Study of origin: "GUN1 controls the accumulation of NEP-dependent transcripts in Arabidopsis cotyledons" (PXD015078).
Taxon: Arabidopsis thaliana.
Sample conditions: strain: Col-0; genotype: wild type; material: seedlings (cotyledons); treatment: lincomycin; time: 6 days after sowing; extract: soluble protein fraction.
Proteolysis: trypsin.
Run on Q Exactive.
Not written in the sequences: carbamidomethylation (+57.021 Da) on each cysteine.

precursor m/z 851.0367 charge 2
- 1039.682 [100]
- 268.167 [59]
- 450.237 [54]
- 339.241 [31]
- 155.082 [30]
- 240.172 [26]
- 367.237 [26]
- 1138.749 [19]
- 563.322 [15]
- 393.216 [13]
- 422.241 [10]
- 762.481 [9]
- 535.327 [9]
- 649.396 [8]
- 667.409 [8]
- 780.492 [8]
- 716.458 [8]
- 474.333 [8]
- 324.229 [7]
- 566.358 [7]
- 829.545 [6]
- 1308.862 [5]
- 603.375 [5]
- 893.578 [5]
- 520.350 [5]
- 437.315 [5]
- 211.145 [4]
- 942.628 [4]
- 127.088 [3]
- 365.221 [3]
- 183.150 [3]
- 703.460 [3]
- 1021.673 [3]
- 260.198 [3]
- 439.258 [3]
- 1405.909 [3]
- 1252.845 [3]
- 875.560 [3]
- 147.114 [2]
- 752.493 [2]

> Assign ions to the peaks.
- y1, 147.114
- a2, 155.082
- int. LP-CO, 183.150
- int. LP, 211.145
- y2, 260.198
- a3, 268.167
- int. PLL, 324.229
- a4, 365.221
- int. PGLV, 367.237
- b4, 393.216
- a5, 422.241
- int. PLLL, 437.315
- b5, 450.237
- y4, 474.333
- y9++, 520.350
- a6, 535.327
- b6, 563.322
- int. PLLLE, 566.358
- y5, 603.375
- int. PLLLET, 667.409
- y13++, 703.460
- y6, 716.458
- y7, 829.545
- y8, 942.628
- y9-H2O, 1021.673
- y9, 1039.682
- y10, 1138.749
- y12, 1308.862
- y13, 1405.909

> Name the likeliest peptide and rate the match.
  [-17.0265]-QALPGLVPLLLETLLK - almost certain

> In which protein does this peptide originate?
Importin subunit beta-1 (KPNB1, Q9FJD4), residues 316 to 331.

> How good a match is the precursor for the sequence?
The m/z calculates to 851.0317, so the error is +5.9 ppm.

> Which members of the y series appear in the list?
y1, y2, y4, y5, y6, y7, y8, y9, y10, y12 and y13.

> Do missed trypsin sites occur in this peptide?
No missed cleavages.